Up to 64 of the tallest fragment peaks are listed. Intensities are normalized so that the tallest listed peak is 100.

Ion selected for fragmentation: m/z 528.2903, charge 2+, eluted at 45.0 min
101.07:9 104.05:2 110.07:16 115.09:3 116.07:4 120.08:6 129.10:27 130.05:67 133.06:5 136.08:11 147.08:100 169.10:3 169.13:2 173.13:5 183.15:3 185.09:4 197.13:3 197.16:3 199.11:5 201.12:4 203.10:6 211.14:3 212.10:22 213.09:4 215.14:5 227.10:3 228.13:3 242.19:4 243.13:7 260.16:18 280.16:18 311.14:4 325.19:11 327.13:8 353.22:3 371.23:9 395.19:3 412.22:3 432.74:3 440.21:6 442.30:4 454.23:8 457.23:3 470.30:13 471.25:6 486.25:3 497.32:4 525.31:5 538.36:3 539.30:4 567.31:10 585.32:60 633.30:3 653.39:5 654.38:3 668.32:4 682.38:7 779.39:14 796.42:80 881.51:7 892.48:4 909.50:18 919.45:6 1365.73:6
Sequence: KLEVDPNIQ, probability 99%
Molecular formula: C46H78N12O16; Mass error: +0.2 ppm; Matched intensity: 73%; Protein: Keratin, type II cytoskeletal 8 (Krt8, P11679); Neutral mass: 1054.566 Da; Stretches of unproven order: K1-L2
What each peak is:
  101.07 immonium Q
  130.05 y1-NH3
  147.08 y1
  185.09 int. DP-CO
  212.10 int. PN
  213.09 int. DP
  228.13 int. NI
  242.19 b2
  243.13 y2-NH3
  260.16 y2
  325.19 int. PNI
  327.13 int. DPN
  353.22 b3-H2O
  371.23 b3
  440.21 int. DPNI
  442.30 a4
  454.23 y4-NH3
  457.23 int. LEVD
  470.30 b4
  471.25 y4
  567.31 b5-H2O
  585.32 b5
  654.38 a6
  668.32 y6-NH3
  682.38 b6
  779.39 b7-NH3
  796.42 b7
  881.51 a8
  892.48 b8-NH3
  909.50 b8

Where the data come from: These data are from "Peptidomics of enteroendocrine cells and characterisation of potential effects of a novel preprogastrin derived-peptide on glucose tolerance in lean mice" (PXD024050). The material is from Mus musculus. The peptides under study were measured in the absence of a protease digestion step. Source instrument: Q Exactive.